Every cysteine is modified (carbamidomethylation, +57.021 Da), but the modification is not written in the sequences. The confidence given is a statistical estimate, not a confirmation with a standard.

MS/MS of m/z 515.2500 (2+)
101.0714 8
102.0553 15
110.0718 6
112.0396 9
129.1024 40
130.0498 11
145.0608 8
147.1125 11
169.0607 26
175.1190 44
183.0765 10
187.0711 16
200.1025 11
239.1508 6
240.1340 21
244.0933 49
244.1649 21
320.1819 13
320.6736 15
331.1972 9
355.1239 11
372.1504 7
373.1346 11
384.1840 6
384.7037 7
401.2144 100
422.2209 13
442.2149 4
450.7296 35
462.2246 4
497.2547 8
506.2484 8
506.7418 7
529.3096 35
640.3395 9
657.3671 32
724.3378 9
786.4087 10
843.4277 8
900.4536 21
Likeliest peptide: [Acetyl]-SGGEQKPER (99%)
Modified residues: acetylation on the N-terminus | Mass error: -3.1 ppm | Intensity explained: 75% | Cleavages seen: 7 of 8 | Precursor neutral mass: 1028.485 Da | Stretches of unproven order: P7-E8
Matched peaks: imm(Q) 101.0714; a1 102.0553; b1 130.0498; b2-H2O 169.0607; y1 175.1190; b2 187.0711; b3 244.0933; y5-H2O(2+) 320.1819; y5-NH3(2+) 320.6736; b4-H2O 355.1239; int GGEQ 372.1504; b4 373.1346; y3-NH3 384.1840; y6-H2O(2+) 384.7037; y3 401.2144; y7(2+) 422.2209; y8-NH3(2+) 442.2149; y8(2+) 450.7296; precursor-H2O(2+) 506.2484; precursor-NH3(2+) 506.7418; y4 529.3096; y5-NH3 640.3395; y5 657.3671; y6 786.4087; y7 843.4277; y8 900.4536

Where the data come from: Sample source (organism): Homo sapiens. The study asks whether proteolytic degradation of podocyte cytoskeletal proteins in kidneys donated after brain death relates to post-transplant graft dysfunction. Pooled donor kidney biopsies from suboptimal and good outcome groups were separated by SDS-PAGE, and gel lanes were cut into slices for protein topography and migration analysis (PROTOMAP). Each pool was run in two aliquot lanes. Conditions of this sample: run type: fraction series; material: kidney cortex biopsy, pooled; fraction: gel slice 13. Digestion enzyme: trypsin. These spectra were measured on Q Exactive HF.